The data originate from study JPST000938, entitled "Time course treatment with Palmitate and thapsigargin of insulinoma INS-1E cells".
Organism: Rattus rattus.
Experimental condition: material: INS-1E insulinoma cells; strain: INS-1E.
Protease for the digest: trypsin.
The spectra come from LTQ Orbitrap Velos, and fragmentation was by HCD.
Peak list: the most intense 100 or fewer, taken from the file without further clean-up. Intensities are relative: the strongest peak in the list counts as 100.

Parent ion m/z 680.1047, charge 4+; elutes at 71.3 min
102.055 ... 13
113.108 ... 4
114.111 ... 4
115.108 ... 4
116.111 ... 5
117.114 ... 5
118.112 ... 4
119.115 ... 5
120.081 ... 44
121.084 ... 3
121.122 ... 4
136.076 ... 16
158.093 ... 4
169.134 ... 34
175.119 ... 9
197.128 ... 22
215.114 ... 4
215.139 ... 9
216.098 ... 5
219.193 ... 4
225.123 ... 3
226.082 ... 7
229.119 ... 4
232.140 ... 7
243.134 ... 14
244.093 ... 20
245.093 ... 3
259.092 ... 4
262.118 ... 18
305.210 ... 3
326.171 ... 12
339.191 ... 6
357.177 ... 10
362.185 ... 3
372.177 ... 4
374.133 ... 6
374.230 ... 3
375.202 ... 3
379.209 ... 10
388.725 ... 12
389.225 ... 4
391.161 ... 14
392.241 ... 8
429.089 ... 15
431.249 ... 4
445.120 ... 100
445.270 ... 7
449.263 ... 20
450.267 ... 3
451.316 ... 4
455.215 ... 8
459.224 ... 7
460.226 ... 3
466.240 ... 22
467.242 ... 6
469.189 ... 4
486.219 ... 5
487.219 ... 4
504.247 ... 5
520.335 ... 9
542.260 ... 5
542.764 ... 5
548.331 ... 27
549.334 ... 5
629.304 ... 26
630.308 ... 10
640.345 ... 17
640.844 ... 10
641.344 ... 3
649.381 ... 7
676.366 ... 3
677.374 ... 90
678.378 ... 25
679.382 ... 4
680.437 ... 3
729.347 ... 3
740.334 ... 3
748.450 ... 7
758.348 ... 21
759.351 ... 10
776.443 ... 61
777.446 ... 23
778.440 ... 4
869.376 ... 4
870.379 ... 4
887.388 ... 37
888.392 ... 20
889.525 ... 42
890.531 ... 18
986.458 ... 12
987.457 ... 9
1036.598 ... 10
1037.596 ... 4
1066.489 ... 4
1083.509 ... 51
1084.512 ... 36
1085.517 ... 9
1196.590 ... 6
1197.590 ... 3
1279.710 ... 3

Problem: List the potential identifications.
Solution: {"(itraq8)-SGVEVLFNELEIPVEEYSFGR": "firm"}

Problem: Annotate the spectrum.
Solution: 102.055 [E immonium]; 113.108 [tag reporter]; 114.111 [tag reporter]; 115.108 [tag reporter]; 116.111 [tag reporter]; 117.114 [tag reporter]; 118.112 [tag reporter]; 119.115 [tag reporter]; 121.122 [tag reporter]; 136.076 [Y immonium]; 158.093 [y1-NH3]; 169.134 [int(PV-CO)]; 175.119 [y1]; 197.128 [int(PV)]; 215.114 [y2-NH3]; 215.139 [int(EL-CO)]; 216.098 [int(NE-CO)]; 225.123 [int(EL-H2O)]; 226.082 [int(NE-H2O)]; 229.119 [int(VE)]; 232.140 [y2]; 243.134 [int(EL)]; 244.093 [int(NE)]; 245.093 [int(NE) M+1]; 259.092 [int(EE)]; 262.118 [int(FN)]; 305.210 [whole tag]; 326.171 [int(PVE)]; 357.177 [int(NEL)]; 362.185 [y3-NH3]; 372.177 [int(ELE)]; 375.202 [int(LFN)]; 379.209 [y3]; 391.161 [int(FNE)]; 392.241 [b1]; 431.249 [b2-H2O]; 449.263 [b2]; 450.267 [b2 M+1]; 455.215 [int(PVEE)]; 466.240 [y4]; 467.242 [y4 M+1]; 486.219 [int(NELE)]; 504.247 [int(LFNE)]; 520.335 [a3]; 542.260 [y9²⁺]; 542.764 [y9²⁺ M+1]; 548.331 [b3]; 549.334 [b3 M+1]; 629.304 [y5]; 630.308 [y5 M+1]; 649.381 [a4]; 677.374 [b4]; 678.378 [b4 M+1]; 679.382 [b4 M+2]; 740.334 [y6-H2O]; 748.450 [a5]; 758.348 [y6]; 759.351 [y6 M+1]; 776.443 [b5]; 777.446 [b5 M+1]; 778.440 [b5 M+2]; 869.376 [y7-H2O]; 870.379 [y7-H2O M+1]; 887.388 [y7]; 888.392 [y7 M+1]; 889.525 [b6]; 890.531 [b6 M+1]; 986.458 [y8]; 987.457 [y8 M+1]; 1036.598 [b7]; 1037.596 [b7 M+1]; 1066.489 [y9-NH3]; 1083.509 [y9]; 1084.512 [y9 M+1]; 1085.517 [y9 M+2]; 1196.590 [y10]; 1197.590 [y10 M+1]